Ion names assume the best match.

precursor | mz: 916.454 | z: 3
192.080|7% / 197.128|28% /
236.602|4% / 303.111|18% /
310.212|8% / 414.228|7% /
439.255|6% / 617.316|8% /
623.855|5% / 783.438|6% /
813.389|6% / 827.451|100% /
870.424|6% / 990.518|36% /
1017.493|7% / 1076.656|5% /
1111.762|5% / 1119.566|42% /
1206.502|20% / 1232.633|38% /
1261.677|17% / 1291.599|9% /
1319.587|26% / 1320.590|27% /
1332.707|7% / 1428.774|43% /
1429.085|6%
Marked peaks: 617.316 is y_4; 827.451 is y_6; 414.228 is y_6 2+; 990.518 is y_7; 1119.566 is y_8; 1232.633 is y_9; 1428.774 is y_11; 303.111 is b_2; 1206.502 is b_10; 1319.587 is b_11; 870.424 is b_15-H2O 2+; 1291.599 is a_11; 197.128 is int. PV; 310.212 is int. IPV; 439.255 is int. EIPV; 1320.590 is b_11 M+1
Possible identities:
- C[Propionamide]QFGPTDKEEIPVLEYPLQQWR (prob. 40%)
Observed mass: 2746.340 Da

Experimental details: Organism: Mus musculus. Recorded for this sample: strain: Pkd1 flox/flox; Pax8rtTA; TetOCre; material: primary kidney cell culture; extract: anti-Anks3 immunoprecipitate, 75 kDa gel band. Enzyme: trypsin. Spectra were acquired on Q Exactive Plus.